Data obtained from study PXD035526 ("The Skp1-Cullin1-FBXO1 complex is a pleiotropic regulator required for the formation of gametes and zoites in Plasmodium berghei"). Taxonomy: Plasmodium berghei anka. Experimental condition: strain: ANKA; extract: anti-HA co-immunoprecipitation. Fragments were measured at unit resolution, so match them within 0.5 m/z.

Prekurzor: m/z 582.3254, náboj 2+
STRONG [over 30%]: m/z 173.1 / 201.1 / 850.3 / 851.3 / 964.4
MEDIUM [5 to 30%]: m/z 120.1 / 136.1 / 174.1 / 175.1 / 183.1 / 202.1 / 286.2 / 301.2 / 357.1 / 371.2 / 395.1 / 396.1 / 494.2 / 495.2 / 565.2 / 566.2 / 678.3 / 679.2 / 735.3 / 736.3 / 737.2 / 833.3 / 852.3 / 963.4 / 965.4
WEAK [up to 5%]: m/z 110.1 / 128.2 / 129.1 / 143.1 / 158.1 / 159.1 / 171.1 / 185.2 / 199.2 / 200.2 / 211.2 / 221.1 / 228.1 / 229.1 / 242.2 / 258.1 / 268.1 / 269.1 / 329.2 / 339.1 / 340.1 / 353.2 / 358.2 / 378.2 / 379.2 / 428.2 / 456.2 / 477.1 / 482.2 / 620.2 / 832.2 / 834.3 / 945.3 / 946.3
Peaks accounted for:
mz,ion
136.1,imm. Y
158.1,y1-NH3
173.1,a2
183.1,b2-H2O
201.1,b2
286.2,a3
395.1,y3
477.1,y4-NH3
494.2,y4
565.2,y5
678.3,y6
735.3,y7
833.3,y8-NH3
834.3,y8-NH3 M+1
850.3,y8
963.4,y9
Interpretation: SILN[Deamidated]GLAVGYR
Conf.: 0.99
Modified residues: deamidation on N4; Mass error: +1.4 ppm; Explained intensity: 49%; Cleavages seen: 7 of 10; Precursor neutral mass: 1162.636 Da; Order taken from the database: S1-I2, G9-R11